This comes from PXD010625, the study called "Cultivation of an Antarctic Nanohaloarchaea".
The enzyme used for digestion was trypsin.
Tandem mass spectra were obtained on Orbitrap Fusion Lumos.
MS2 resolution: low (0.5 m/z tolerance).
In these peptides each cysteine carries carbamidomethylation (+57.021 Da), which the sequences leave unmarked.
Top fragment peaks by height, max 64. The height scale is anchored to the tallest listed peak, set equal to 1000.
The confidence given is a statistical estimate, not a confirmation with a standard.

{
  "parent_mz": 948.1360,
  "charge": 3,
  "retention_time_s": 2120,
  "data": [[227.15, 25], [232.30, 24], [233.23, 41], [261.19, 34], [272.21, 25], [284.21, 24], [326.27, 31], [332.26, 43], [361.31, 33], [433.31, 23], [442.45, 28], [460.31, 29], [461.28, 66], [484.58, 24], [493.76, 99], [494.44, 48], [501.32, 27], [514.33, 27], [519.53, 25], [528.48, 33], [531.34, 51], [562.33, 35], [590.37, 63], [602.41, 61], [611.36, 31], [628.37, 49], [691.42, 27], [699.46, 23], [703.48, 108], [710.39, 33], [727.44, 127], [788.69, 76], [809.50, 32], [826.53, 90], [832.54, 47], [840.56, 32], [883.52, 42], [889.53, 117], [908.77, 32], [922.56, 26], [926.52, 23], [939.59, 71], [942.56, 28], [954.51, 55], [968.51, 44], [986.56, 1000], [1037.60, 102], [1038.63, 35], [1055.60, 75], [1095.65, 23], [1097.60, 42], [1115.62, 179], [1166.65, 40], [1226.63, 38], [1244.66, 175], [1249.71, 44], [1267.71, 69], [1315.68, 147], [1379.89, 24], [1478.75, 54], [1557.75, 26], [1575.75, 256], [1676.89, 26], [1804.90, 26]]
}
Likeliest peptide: LVPEVGMNVVGATPYAEEPGETAAVEGR
Confidence: near certain
Modifications: none | Monoisotopic mass: 2841.3855 Da | Precursor error: +0.2 ppm | Backbone bonds with an ion: 19 of 27 | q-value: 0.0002 | Residues whose order the peaks leave open: L1-N8, G27-R28
Fragment assignments: {"232.30": "y2", "361.31": "y3", "460.31": "y4", "531.34": "y5", "602.41": "y6", "703.48": "y7", "832.54": "y8", "889.53": "y9", "986.56": "y10", "493.76": "y10^2+", "1115.62": "y11", "1244.66": "y12", "1315.68": "y13", "1478.75": "y14", "1575.75": "y15", "788.69": "y15^2+", "1676.89": "y16", "1804.90": "y18", "840.56": "b8", "939.59": "b9", "1095.65": "b11", "1166.65": "b12", "1267.71": "b13", "514.33": "y5-NH3", "1097.60": "y11-H2O", "1226.63": "y12-H2O", "1557.75": "y15-H2O", "922.56": "b9-NH3", "1249.71": "b13-H2O"}